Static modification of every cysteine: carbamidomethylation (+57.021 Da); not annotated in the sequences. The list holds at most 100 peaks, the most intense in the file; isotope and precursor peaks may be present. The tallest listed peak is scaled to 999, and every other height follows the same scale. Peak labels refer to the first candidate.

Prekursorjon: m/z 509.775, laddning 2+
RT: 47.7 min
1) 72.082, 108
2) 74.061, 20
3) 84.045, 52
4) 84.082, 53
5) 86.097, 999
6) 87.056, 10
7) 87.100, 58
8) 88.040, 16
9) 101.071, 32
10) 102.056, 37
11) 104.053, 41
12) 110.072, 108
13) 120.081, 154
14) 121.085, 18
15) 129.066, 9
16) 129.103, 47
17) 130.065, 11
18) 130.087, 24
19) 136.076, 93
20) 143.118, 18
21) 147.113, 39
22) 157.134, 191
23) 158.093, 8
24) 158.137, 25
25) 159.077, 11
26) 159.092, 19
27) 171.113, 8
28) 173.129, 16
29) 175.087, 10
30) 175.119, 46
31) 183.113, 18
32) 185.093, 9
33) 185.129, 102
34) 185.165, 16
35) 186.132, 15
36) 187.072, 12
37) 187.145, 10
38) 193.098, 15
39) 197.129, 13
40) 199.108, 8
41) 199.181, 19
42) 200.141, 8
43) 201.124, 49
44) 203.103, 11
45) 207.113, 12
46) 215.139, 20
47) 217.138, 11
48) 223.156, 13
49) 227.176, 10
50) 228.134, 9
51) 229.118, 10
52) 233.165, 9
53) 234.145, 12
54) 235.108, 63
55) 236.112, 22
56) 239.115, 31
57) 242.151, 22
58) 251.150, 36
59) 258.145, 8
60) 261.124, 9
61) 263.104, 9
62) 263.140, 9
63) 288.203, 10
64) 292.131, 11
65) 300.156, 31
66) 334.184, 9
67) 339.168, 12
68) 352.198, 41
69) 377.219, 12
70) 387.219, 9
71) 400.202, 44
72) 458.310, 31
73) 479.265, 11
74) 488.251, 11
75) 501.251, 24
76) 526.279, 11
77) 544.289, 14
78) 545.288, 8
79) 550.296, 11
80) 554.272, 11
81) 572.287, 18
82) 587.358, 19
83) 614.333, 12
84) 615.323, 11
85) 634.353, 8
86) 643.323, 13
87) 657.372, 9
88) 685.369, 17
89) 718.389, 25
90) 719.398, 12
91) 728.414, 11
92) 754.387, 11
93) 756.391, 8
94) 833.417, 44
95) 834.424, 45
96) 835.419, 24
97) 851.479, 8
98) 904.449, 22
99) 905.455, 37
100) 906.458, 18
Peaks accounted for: 263.140 y2 +LM | 400.202 y3 +H | 501.251 y4 +T | 614.333 y5 +I | 834.424 y7 +GY | 905.455 y8 +A | 185.129 b2 +IA | 242.151 b3 +G | 851.479 b8-H2O | 157.134 a2 | 101.071 int AG-CO | 129.066 int AG | 187.145 int IT-CO | 197.129 int IT-H2O | 215.139 int IT | 223.156 int HL-CO | 239.115 int TH | 251.150 int HL | 292.131 int AGY | 352.198 int ITH | 74.061 T immonium | 86.097 L/I immonium | 104.053 M immonium | 110.072 H immonium | 136.076 Y immonium | 87.100 L/I immonium iso1 | 158.137 a2 iso1 | 186.132 b2 iso1 | 906.458 y8 iso1
Leading candidate: IAGYITHLM (0.80); something unlisted (0.20)

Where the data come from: Digestion enzyme: trypsin. Fragmentation method: HCD.